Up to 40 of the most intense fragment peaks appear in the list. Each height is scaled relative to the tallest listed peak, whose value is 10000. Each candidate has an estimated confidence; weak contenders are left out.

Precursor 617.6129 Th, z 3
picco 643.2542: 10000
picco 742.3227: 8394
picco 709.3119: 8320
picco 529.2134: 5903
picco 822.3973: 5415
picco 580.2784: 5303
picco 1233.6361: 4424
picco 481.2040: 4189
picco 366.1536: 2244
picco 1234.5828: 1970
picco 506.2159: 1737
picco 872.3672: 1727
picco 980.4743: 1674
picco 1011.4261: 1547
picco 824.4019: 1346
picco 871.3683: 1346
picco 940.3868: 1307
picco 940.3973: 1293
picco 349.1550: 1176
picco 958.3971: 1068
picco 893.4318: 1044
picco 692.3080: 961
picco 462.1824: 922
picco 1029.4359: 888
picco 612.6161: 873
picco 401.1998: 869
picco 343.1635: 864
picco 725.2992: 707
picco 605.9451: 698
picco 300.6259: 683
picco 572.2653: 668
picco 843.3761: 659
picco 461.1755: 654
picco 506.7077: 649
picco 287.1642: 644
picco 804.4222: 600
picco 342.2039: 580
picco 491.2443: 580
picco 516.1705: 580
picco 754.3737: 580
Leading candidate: HNNYNVESAIEVC(cam)SSK (confidence 99%)
Molecular formula: C76H119N23O29S
Mass error: -5.2 ppm
Intensity explained: 74%
Source protein: Vacuolar protein sorting-associated protein 41 (VPS41, P38959)
Protein positions: 823-838
Organism: Saccharomyces cerevisiae
Order not shown by the fragments: H1-N3, C13-K16
Annotated peaks: 366.1536 [b3]; 401.1998 [internal ESAI]; 481.2040 [y4]; 506.2159 [b9-H2O 2+]; 506.7077 [b9-NH3 2+]; 529.2134 [b4]; 580.2784 [y5]; 643.2542 [b5]; 709.3119 [y6]; 725.2992 [b6-NH3]; 742.3227 [b6]; 822.3973 [y7]; 843.3761 [a7]; 871.3683 [b7]; 893.4318 [y8]; 940.3868 [b8-H2O]; 958.3971 [b8]; 980.4743 [y9]; 1011.4261 [b9-H2O]; 1029.4359 [b9]

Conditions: Origin (species): Saccharomyces cerevisiae. The digesting enzyme was trypsin. Data were collected on timsTOF Pro.